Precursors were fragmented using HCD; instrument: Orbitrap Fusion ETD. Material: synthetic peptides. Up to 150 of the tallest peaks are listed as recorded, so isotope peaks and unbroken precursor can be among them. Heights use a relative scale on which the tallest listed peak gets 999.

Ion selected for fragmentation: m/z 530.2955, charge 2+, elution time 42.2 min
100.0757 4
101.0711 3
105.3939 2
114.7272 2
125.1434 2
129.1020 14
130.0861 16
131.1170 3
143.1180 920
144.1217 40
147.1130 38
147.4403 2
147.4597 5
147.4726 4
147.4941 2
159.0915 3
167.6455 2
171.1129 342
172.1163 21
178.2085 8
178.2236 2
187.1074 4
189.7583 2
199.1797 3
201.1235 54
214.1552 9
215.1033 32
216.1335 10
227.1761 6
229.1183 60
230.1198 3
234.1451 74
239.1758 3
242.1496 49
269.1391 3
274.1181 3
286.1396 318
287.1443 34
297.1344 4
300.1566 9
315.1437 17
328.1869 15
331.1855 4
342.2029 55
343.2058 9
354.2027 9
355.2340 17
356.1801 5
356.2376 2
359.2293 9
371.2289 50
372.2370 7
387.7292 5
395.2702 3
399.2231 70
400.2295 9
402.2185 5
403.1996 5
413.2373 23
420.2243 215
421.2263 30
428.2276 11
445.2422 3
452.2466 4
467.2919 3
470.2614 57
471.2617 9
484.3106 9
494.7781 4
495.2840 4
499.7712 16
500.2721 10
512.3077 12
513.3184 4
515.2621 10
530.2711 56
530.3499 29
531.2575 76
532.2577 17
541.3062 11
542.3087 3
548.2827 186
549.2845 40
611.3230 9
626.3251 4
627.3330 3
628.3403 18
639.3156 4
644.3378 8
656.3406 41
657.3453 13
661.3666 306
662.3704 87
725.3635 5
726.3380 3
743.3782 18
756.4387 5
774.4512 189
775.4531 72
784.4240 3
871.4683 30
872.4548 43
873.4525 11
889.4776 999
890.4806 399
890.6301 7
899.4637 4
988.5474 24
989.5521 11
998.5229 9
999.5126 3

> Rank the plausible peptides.
AVDLLQWSK, 0.99

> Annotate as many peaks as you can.
101.0711 imm Q; 129.1020 y1-H2O; 130.0861 y1-NH3; 143.1180 a2; 144.1217 a2 isotope; 147.1130 y1; 159.0915 imm W; 171.1129 b2; 172.1163 b2 isotope; 187.1074 int. VD-CO; 199.1797 int. LL-CO; 201.1235 int. DL-CO; 214.1552 int. LQ-CO; 215.1033 int. VD; 216.1335 y2-H2O; 227.1761 int. LL; 229.1183 int. DL; 230.1198 int. DL isotope; 234.1451 y2; 242.1496 int. LQ; 274.1181 int. WS; 286.1396 b3; 287.1443 b3 isotope; 315.1437 int. QW; 328.1869 int. VDL; 331.1855 y5 2+; 342.2029 int. DLL; 343.2058 int. DLL isotope; 355.2340 int. LLQ; 356.2376 int. LLQ isotope; 371.2289 a4; 372.2370 a4 isotope; 387.7292 y6 2+; 399.2231 b4; 400.2295 b4 isotope; 402.2185 y3-H2O; 403.1996 y3-NH3; 420.2243 y3; 421.2263 y3 isotope; 428.2276 int. LQW; 445.2422 y7 2+; 470.2614 int. DLLQ; 471.2617 int. DLLQ isotope; 484.3106 a5; 494.7781 y8 2+; 495.2840 y8 2+ isotope; 512.3077 b5; 513.3184 b5 isotope; 515.2621 int. LQWS; 530.2711 y4-H2O; 541.3062 int. LLQW; 542.3087 int. LLQW isotope; 548.2827 y4; 549.2845 y4 isotope; 644.3378 y5-NH3; 661.3666 y5; 662.3704 y5 isotope; 756.4387 y6-H2O; 774.4512 y6; 775.4531 y6 isotope; 871.4683 y7-H2O; 872.4548 y7-NH3; 873.4525 y7-NH3 isotope; 889.4776 y7; 890.4806 y7 isotope; 988.5474 y8; 989.5521 y8 isotope

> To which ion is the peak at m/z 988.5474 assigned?
m/z 988.5474 corresponds to y8, i.e. the last 8 residues (VDLLQWSK), charge 1+.

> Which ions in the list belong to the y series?
y1, y2, y3, y4, y5, y6, y7 and y8.